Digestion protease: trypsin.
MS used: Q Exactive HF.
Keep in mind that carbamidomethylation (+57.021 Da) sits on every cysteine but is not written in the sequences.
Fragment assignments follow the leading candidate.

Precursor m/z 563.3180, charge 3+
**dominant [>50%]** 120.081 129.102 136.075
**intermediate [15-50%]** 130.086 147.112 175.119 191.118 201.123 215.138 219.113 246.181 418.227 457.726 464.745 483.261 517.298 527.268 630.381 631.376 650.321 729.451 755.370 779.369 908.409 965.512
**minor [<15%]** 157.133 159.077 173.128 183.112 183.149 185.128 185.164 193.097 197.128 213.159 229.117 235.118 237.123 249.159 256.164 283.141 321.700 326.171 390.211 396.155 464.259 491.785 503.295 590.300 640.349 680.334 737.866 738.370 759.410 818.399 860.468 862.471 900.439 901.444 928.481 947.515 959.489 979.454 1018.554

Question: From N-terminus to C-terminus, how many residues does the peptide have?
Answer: The peptide has 16 residues.

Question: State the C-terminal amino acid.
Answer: Lysine, written K.

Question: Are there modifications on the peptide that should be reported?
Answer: No modification to report.

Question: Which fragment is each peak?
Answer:
m/z 147.11: y(1)
m/z 246.18: y(2)
m/z 418.23: y(4)
m/z 517.30: y(5)
m/z 630.38: y(6)
m/z 729.45: y(7)
m/z 947.52: y(9)
m/z 1018.55: y(10)
m/z 129.10: b(2)++
m/z 959.49: b(9)
m/z 130.09: y(1)-NH3

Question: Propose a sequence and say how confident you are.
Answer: KKANEVASMVLVGDVK
Conf.: firm

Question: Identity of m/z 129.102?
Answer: At m/z 129.102: b(2)++, corresponding to the first 2 residues (KK), charge 2+.

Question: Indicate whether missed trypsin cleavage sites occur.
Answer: Yes, 2: after K1 and K2.